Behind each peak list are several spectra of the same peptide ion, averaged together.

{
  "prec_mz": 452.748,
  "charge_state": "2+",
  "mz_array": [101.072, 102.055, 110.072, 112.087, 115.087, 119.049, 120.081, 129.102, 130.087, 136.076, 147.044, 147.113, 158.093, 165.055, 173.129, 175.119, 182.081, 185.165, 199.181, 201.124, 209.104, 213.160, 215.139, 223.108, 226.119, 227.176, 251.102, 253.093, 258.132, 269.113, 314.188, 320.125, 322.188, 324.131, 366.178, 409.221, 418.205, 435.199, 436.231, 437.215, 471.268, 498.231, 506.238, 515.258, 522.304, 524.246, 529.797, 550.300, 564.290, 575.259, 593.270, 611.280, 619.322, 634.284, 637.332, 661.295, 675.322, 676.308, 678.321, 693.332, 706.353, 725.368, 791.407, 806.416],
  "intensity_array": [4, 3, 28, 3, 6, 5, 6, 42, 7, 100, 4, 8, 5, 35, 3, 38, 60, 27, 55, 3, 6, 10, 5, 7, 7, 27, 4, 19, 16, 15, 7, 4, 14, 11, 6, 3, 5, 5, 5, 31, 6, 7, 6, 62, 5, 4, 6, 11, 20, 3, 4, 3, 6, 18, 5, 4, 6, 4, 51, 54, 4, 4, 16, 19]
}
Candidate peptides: {"ILYPQDR": "almost certain"}
Molecular formula: C41H65N11O12
Explained intensity: 40%
Labelled peaks:
m/z 101.072: Imm-Q
m/z 112.087: Imm-R-NH3
m/z 136.076: Imm-Y
m/z 158.093: y1-NH3
m/z 175.119: y1
m/z 199.181: a2
m/z 227.176: b2
m/z 258.132: y4^2+
m/z 418.205: y3
m/z 498.231: y4-NH3
m/z 515.258: y4
m/z 661.295: y5-NH3
m/z 678.321: y5
m/z 791.407: y6

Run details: Origin (species): Escherichia coli. The data were collected using HCD fragmentation.